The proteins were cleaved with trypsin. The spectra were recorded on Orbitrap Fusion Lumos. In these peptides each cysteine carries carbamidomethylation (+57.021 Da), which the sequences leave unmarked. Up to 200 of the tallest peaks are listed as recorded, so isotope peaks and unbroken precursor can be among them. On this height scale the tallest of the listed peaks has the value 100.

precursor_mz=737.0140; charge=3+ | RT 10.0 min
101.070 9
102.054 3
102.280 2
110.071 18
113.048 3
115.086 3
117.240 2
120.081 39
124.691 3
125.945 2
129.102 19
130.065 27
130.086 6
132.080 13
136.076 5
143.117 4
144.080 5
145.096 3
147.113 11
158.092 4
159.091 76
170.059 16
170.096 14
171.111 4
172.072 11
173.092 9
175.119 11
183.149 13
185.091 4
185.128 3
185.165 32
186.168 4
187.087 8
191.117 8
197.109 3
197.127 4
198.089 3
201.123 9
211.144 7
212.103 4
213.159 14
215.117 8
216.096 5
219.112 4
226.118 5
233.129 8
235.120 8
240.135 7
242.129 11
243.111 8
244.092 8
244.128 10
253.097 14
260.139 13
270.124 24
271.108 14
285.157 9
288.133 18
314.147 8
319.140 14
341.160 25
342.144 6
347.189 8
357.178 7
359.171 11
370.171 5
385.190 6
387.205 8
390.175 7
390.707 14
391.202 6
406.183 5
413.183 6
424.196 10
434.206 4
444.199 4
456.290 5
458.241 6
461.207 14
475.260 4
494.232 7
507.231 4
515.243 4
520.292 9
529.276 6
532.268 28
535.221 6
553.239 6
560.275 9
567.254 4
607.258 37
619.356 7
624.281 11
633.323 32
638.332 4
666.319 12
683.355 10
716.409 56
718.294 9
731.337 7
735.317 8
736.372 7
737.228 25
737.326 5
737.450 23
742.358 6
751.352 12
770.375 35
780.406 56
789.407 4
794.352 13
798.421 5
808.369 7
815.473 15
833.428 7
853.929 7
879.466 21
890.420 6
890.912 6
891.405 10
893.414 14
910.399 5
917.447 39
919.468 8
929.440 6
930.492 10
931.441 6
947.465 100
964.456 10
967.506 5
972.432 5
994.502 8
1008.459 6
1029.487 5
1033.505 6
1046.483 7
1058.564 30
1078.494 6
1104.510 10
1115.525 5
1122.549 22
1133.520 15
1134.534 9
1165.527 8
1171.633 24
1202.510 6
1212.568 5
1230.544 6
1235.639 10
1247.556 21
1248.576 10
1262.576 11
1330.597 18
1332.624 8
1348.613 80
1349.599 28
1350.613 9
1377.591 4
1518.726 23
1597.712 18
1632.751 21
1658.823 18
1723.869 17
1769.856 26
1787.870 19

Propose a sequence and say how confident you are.
#1 WTAAFNGITNSEFHTGQAEK	99%

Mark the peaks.
147.113 y1 +K; 347.189 y3 +AE; 532.268 y5 +GQ; 633.323 y6 +T; 770.375 y7 +H; 917.447 y8 +F; 1046.483 y9 +E; 1133.520 y10 +S; 567.254 y10(2+); 1247.556 y11 +N; 624.281 y11(2+); 1348.613 y12 +T; 1518.726 y14 +GI; 1632.751 y15 +N; 890.420 y16(2+) +F; 288.133 b2 +WT; 359.171 b3 +A; 129.102 y1-18; 130.086 y1-17; 130.065 y2-17(2+); 515.243 y5-17; 1115.525 y10-18; 1230.544 y11-17; 1330.597 y12-18; 751.352 y14-17(2+); 808.369 y15-17(2+); 270.124 b2-18; 341.160 b3-18; 260.139 a2; 731.337 p-17(3+); 226.118 int(TAA-18); 244.128 int(TAA); 285.157 int(NGI); 319.140 int(FNG); 390.175 int(AFNG); 101.070 Imm-Q; 102.054 Imm-E; 110.071 Imm-H; 120.081 Imm-F; 159.091 Imm-W